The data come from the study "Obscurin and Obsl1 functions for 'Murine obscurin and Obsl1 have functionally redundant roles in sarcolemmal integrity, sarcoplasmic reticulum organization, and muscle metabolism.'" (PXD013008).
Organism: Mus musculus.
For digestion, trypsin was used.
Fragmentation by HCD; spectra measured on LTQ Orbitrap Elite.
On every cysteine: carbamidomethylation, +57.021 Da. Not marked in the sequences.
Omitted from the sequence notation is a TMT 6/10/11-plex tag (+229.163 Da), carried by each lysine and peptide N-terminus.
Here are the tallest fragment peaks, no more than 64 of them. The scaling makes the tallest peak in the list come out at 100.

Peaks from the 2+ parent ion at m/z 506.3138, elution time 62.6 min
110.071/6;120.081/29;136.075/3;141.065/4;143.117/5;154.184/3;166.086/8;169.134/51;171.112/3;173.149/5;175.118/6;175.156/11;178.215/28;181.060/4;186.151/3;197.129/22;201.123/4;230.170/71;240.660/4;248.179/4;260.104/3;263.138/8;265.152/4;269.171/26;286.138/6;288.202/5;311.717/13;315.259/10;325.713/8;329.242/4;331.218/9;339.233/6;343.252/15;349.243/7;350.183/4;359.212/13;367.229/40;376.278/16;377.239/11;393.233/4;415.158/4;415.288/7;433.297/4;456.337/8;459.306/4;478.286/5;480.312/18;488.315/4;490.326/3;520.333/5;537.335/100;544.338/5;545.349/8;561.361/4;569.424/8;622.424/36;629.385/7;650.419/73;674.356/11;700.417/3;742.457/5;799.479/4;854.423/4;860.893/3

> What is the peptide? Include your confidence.
HLGLPVF
Confidence: 0.98

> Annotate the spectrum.
y(1) at 166.086, y(2) at 265.152, b(1) at 367.229, b(2) at 480.312, b(3) at 537.335, b(4) at 650.419, b(4)++ at 325.713, a(1) at 339.233, a(4) at 622.424, imm. H at 110.071, imm. F at 120.081, tag ion at 230.170

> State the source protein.
Succinate--CoA ligase [ADP/GDP-forming] subunit alpha, mitochondrial (Suclg1, Q9WUM5), residues 95 to 101.

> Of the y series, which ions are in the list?
y1 and y2.